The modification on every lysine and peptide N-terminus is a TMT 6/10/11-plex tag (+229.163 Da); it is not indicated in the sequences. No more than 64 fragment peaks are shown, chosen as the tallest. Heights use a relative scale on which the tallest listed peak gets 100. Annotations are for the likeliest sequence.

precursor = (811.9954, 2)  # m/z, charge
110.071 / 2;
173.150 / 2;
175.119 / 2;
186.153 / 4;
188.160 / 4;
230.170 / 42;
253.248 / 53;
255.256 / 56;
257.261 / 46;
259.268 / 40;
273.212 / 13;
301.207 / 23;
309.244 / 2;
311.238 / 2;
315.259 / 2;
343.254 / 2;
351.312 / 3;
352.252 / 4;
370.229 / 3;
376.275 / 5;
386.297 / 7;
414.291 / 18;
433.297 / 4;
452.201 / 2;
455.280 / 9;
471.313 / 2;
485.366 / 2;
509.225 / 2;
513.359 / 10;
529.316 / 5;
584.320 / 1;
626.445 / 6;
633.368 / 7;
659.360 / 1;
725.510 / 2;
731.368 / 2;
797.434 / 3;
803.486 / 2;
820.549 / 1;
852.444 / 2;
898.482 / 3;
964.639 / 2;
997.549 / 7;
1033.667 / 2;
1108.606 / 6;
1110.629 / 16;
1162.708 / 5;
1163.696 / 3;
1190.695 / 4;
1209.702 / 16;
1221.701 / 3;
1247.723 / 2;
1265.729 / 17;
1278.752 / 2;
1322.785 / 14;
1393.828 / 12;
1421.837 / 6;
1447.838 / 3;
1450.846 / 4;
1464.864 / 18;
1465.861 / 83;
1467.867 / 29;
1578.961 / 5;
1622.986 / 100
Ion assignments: 376.275 -> y1; 433.297 -> y2; 584.320 -> y3; 797.434 -> y5; 898.482 -> y6; 997.549 -> y7; 1110.629 -> y8; 1209.702 -> y9; 1322.785 -> y10; 301.207 -> b1; 414.291 -> b2; 513.359 -> b3; 626.445 -> b4; 725.510 -> b5; 1190.695 -> b9; 1247.723 -> b10; 273.212 -> a1; 386.297 -> a2; 485.366 -> a3; 803.486 -> parent-NH3 2+; 1622.986 -> parent; 230.170 -> whole tag
Peptide matches:
#1 AIVIVTVNEGK, carrying a sodium ion in place of a proton (+21.982 Da) at an undetermined site (90%)

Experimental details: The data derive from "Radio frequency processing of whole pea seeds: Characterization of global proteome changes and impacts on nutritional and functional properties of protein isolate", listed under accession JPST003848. Sampled organism(s): Lathyrus oleraceus subsp. oleraceus. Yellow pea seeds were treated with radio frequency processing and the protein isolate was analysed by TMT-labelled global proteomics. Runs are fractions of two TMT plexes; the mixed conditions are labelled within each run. Recorded for this sample: material: seed protein isolate. Protein digestion was performed with trypsin. Instrument = Q Exactive.